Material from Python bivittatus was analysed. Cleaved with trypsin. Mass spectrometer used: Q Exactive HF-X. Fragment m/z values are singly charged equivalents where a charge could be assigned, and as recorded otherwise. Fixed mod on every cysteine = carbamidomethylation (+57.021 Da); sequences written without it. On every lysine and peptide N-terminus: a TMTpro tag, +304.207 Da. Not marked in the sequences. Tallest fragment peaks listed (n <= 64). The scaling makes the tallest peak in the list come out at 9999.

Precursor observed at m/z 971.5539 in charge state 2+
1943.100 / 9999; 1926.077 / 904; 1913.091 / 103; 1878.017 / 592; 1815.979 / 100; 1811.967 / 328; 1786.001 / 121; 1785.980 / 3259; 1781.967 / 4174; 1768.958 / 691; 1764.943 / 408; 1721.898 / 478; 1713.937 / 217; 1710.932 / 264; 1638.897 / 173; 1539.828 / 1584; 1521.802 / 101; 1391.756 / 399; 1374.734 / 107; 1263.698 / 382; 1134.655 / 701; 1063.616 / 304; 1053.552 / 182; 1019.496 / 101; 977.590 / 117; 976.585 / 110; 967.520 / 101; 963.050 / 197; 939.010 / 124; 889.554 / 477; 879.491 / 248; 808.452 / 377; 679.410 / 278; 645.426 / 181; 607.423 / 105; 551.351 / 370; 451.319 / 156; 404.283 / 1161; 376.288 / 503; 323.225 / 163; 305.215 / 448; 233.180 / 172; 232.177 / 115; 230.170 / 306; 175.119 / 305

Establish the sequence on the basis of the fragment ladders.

Given a precursor m/z of 971.5539 and a charge of 2+, the neutral mass equals 1941.093 Da.

y ions: C-terminus first, starting mass water plus a proton (19.018):
y1 175.119: +156.101 = R
y2 607.423: +432.304 = K(+304.21)
y? 889.554: +282.131 = an unread stretch
y? 976.585: +87.031 = S
y? 1063.616: +87.031 = S
y? 1134.655: +71.039 = A
y? 1263.698: +129.043 = E
y? 1391.756: +128.058 = Q
The gap from the last y ion to the whole peptide (MH+) is 550.34, which corresponds to a gap (could be F + V, after taking off the terminal +304.21, in either order)

Starting from a proton (1.007), the b series reads from the N-terminus:
b1 404.283: +403.276 = V with the terminal +304.21
b2 551.351: +147.068 = F
b3 679.410: +128.059 = Q
b4 808.452: +129.042 = E
b5 879.491: +71.039 = A
b7 1053.552: +174.061 = tentatively S + S

Together the steps give VFQEASS[282.131 Da]KR, with each open stretch written as its mass.

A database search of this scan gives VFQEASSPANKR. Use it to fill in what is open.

The gap of 282.131 is PAN, calculated 282.133.
Total: 1941.093 Da calculated, 1941.093 Da from the precursor.

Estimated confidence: 99%
Explained peaks: 175.119 -> y1, 305.215 -> intact tag, 376.288 -> a1, 404.283 -> b1, 551.351 -> b2, 607.423 -> y2, 679.410 -> b3, 808.452 -> b4, 879.491 -> b5, 889.554 -> y5, 976.585 -> y6, 977.590 -> y6 13C, 1053.552 -> b7, 1063.616 -> y7, 1134.655 -> y8, 1263.698 -> y9, 1374.734 -> y10-NH3, 1391.756 -> y10, 1521.802 -> y11-NH3